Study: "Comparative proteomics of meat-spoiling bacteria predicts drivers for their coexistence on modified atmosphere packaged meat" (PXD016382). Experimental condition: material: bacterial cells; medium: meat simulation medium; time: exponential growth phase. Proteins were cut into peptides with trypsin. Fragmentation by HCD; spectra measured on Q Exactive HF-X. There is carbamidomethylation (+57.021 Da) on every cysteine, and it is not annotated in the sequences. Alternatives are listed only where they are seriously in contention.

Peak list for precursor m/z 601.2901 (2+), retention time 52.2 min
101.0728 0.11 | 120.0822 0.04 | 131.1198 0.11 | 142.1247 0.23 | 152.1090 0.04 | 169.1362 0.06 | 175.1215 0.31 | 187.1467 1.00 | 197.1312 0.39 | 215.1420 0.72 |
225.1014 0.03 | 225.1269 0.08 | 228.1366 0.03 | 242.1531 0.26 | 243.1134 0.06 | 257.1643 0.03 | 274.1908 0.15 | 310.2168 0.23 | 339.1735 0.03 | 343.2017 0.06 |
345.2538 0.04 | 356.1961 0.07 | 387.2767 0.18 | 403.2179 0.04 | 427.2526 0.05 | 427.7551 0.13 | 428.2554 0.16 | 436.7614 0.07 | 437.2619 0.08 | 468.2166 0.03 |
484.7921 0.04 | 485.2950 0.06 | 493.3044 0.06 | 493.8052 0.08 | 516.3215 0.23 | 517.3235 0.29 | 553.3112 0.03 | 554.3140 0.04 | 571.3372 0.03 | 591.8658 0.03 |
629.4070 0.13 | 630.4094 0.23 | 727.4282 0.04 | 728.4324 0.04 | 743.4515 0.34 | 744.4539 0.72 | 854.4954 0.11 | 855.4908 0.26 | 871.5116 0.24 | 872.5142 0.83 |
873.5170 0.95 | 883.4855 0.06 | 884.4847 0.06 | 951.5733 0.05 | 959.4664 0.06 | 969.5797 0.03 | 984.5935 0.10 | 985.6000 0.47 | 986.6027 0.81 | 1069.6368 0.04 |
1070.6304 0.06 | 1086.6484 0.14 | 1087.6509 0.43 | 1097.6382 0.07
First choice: QNPWSWPMR (0.85); something else (0.15)
Mods: none
Formula: C55H76N16O13S
Share of listed intensity explained: 5%
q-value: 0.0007
Organism: Carnobacterium divergens
Stretches of unproven order: Q1-N2, P3-W6, P7-M8
Fragment annotation:
101.0728 a1
175.1215 y1
225.1014 b2-H2O
243.1134 b2
403.2179 y3
959.4664 y7